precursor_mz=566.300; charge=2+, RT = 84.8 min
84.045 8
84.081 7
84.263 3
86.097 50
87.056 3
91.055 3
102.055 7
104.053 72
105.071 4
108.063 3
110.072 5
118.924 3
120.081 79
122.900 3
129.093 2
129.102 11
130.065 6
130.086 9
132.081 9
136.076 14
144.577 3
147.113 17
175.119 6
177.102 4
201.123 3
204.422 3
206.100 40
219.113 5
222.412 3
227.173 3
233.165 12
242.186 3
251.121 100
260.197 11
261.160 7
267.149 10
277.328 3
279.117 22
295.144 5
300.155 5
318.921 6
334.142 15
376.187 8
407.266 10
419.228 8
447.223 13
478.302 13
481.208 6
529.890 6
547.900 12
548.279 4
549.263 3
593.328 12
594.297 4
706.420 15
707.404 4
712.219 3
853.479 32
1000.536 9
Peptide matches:
1. MFFLDAFLK (prob. 99%)
Mods: none
Formula: C57H82N10O12S
Intensity explained: 74%
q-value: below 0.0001
Residues whose order the peaks leave open: none
Peak identities:
84.045 8 none
84.081 7 immonium K-NH3
84.263 3 none
86.097 50 immonium L/I
87.056 3 none
91.055 3 none
102.055 7 none
104.053 72 immonium M
105.071 4 none
108.063 3 none
110.072 5 none
118.924 3 none
120.081 79 immonium F
122.900 3 none
129.093 2 none
129.102 11 y1-H2O
130.065 6 none
130.086 9 y1-NH3
132.081 9 none
136.076 14 none
144.577 3 none
147.113 17 y1
175.119 6 none
177.102 4 none
201.123 3 none
204.422 3 none
206.100 40 none
219.113 5 AF internal
222.412 3 none
227.173 3 none
233.165 12 FL-CO internal
242.186 3 y2-H2O
251.121 100 a2
260.197 11 y2
261.160 7 FL internal
267.149 10 FF-CO internal
277.328 3 none
279.117 22 b2
295.144 5 FF internal
300.155 5 LDA internal
318.921 6 none
334.142 15 DAF internal
376.187 8 FLD internal
407.266 10 y3
419.228 8 none
447.223 13 FLDA internal
478.302 13 y4
481.208 6 none
529.890 6 none
547.900 12 none
548.279 4 none
549.263 3 none
593.328 12 y5
594.297 4 none
706.420 15 y6
707.404 4 none
712.219 3 none
853.479 32 y7
1000.536 9 y8

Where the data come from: The peptides result from digestion with trypsin. Tandem mass spectra were obtained by HCD.